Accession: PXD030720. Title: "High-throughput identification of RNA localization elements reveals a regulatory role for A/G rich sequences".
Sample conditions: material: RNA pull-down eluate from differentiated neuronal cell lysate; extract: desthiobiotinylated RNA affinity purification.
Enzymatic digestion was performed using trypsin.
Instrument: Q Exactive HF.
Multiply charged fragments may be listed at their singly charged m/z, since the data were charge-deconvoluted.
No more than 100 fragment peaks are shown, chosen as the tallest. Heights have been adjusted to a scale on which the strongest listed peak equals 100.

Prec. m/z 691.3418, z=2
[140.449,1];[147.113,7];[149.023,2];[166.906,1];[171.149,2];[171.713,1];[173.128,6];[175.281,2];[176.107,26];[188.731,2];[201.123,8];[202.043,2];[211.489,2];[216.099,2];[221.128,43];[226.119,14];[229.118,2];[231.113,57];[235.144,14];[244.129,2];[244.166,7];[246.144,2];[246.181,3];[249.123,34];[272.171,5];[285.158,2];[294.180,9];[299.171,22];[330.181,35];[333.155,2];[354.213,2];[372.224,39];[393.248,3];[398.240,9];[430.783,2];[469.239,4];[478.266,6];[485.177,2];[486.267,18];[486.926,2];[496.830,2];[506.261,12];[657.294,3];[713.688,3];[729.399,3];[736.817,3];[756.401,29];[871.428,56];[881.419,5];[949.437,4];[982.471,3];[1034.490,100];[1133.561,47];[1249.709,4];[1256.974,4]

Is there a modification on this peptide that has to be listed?
Negative.

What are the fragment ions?
y1 +K (147.11), y3 +PQ (372.22), y4 +N (486.27), y7 +NGV (756.40), y8 +D (871.43), y9 +Y (1034.49), y10 +V (1133.56), b2 +FT (249.12), y3-H2O (354.21), y4-NH3 (469.24), b2-H2O (231.11), b3-H2O (330.18), a2 (221.13), internal-TV-CO (173.13), internal-TV (201.12), internal-PQ (226.12)

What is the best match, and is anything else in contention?
1. FTVYDNGVNPQK (confidence 99%)